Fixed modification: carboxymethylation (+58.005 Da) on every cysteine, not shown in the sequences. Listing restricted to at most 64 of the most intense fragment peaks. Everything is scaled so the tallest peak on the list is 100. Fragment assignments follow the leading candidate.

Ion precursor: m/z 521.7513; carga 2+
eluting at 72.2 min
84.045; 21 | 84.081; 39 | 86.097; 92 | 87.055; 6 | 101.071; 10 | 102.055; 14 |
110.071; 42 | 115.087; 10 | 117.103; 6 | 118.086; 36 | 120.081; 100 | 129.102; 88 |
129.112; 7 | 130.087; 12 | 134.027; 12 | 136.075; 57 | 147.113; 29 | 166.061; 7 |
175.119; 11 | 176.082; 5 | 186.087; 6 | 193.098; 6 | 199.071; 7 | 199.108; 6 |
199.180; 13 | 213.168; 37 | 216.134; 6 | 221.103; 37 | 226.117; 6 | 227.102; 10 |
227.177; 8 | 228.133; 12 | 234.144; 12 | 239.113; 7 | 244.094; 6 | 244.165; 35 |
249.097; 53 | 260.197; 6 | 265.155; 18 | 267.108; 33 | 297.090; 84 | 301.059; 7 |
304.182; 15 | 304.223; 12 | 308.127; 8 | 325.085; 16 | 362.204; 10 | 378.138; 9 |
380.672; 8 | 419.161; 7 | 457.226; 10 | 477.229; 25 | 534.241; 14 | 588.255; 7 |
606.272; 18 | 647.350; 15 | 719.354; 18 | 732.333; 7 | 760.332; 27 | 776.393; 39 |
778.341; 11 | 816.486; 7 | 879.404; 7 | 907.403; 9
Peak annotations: imm. E-H2O at 84.045; a1 at 102.055; imm. H at 110.071; y1 at 118.086; imm. F at 120.081; imm. R at 129.112; a2 at 239.113; b2-H2O at 249.097; y2 at 265.155; b2 at 267.108; b3-H2O at 378.138; b6-H2O(2+) at 380.672; y7(2+) at 457.226; b4-H2O at 534.241; y5 at 647.350; b6-H2O at 760.332; y6 at 776.393; b6 at 778.341; b7-H2O at 907.403
Best hit: EHERPEFV (98%)
Modified residues: none
Theoretical neutral mass: 1041.4880 Da
Share of listed intensity explained: 36%
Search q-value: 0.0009
Measured neutral mass: 1041.488 Da

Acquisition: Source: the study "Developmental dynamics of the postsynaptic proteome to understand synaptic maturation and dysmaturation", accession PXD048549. Species listed for the study: Callithrix jacchus and Mus musculus. Peptides were generated by digestion with trypsin. Which instrument and fragmentation? Q Exactive HF-X and HCD.